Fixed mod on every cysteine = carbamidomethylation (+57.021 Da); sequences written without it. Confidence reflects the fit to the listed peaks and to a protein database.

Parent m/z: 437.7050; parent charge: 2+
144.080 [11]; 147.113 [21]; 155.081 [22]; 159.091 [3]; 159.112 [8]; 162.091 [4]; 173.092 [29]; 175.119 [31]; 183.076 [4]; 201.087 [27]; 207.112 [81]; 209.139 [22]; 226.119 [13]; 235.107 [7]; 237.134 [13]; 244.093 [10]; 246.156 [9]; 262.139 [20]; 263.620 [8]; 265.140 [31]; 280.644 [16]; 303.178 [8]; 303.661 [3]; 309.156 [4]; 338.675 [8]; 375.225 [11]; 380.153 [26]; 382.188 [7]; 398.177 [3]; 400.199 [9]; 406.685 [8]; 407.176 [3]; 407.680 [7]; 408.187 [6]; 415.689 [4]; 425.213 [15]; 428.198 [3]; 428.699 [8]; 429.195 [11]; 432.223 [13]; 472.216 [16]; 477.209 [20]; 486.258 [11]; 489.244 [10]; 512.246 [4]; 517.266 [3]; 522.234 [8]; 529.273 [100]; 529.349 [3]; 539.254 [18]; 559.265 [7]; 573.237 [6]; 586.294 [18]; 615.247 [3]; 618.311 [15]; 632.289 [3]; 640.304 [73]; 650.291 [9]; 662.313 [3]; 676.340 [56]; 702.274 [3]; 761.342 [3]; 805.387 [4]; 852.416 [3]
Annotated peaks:
175.119 → y_1
425.213 → y_3
539.254 → y_4
640.304 → y_5
235.107 → b_2
408.187 → y_3-NH3
522.234 → y_4-NH3
207.112 → a_2
428.699 → prec-H2O++
429.195 → prec-NH3++
Candidate peptides:
1. SFTNYSR - probable, 95%
Mods: none | Elemental formula: C38H55N11O13 | Mass error: -3.0 ppm | Intensity explained: 27% | Measured neutral mass: 873.395 Da

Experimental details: The sample: organism: Bdellovibrio bacteriovorus; material: cells; extract: whole cell extract; method: Q Exactive, HCD, 120 min gradient. The enzyme used for digestion was trypsin. The spectra were recorded with HCD fragmentation.